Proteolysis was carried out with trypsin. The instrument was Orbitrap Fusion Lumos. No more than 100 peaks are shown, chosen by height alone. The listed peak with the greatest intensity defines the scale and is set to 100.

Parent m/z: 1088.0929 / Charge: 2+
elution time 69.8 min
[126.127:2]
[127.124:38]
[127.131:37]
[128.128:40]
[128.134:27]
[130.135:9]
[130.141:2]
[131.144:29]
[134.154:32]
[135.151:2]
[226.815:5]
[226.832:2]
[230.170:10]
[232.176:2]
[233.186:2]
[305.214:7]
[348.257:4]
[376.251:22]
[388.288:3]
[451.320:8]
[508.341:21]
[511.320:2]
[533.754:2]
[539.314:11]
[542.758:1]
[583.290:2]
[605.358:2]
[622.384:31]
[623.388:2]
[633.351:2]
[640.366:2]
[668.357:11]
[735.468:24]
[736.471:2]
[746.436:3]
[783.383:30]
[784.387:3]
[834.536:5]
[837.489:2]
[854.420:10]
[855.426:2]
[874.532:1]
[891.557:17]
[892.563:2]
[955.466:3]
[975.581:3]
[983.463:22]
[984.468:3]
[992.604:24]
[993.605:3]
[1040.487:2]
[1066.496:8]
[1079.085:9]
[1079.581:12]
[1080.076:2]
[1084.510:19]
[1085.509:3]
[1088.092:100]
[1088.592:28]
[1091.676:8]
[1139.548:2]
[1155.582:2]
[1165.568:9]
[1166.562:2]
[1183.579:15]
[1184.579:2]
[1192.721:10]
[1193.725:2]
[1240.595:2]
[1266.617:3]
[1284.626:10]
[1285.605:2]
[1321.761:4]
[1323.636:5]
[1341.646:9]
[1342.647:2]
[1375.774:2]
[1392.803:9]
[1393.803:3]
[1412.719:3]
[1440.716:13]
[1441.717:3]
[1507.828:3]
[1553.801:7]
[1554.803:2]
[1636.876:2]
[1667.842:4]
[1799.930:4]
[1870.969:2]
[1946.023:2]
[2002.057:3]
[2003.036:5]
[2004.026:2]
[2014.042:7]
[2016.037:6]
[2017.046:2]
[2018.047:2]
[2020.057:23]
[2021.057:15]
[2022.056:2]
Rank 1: (tmtpro)-AYEDAETVTGVINGK(tmtpro) 99%
Calculated monoisotopic mass: 2174.1716 Da; Precursor error: -0.2 ppm; Explained intensity: 87%; Bonds covered: 14 of 14; Precursor neutral mass: 2174.171 Da
Peak labels: 126.127 = reporter | 127.124 = reporter | 127.131 = reporter | 128.128 = reporter | 128.134 = reporter | 130.135 = reporter | 130.141 = reporter | 131.144 = reporter | 134.154 = reporter | 135.151 = reporter | 305.214 = whole tag | 348.257 = a1 | 376.251 = b1 | 451.320 = y1 | 508.341 = y2 | 511.320 = a2 | 539.314 = b2 | 605.358 = y3-NH3 | 622.384 = y3 | 623.388 = y3 isotope | 640.366 = a3 | 668.357 = b3 | 735.468 = y4 | 736.471 = y4 isotope | 783.383 = b4 | 784.387 = b4 isotope | 834.536 = y5 | 854.420 = b5 | 855.426 = b5 isotope | 874.532 = y6-NH3 | 891.557 = y6 | 892.563 = y6 isotope | 955.466 = a6 | 975.581 = y7-NH3 | 983.463 = b6 | 984.468 = b6 isotope | 992.604 = y7 | 993.605 = y7 isotope | 1066.496 = b7-H2O | 1079.085 = precursor-H2O++ | 1079.581 = precursor-H2O++ isotope | 1080.076 = precursor-H2O++ 2nd isotope | 1084.510 = b7 | 1085.509 = b7 isotope | 1088.092 = precursor++ | 1088.592 = precursor++ isotope | 1091.676 = y8 | 1155.582 = a8 | 1165.568 = b8-H2O | 1166.562 = b8-H2O isotope | 1183.579 = b8 | 1184.579 = b8 isotope | 1192.721 = y9 | 1193.725 = y9 isotope | 1266.617 = b9-H2O | 1284.626 = b9 | 1321.761 = y10 | 1323.636 = b10-H2O | 1341.646 = b10 | 1342.647 = b10 isotope | 1375.774 = y11-NH3 | 1392.803 = y11 | 1393.803 = y11 isotope | 1412.719 = a11 | 1440.716 = b11 | 1441.717 = b11 isotope | 1507.828 = y12 | 1553.801 = b12 | 1554.803 = b12 isotope | 1636.876 = y13 | 1667.842 = b13 | 1799.930 = y14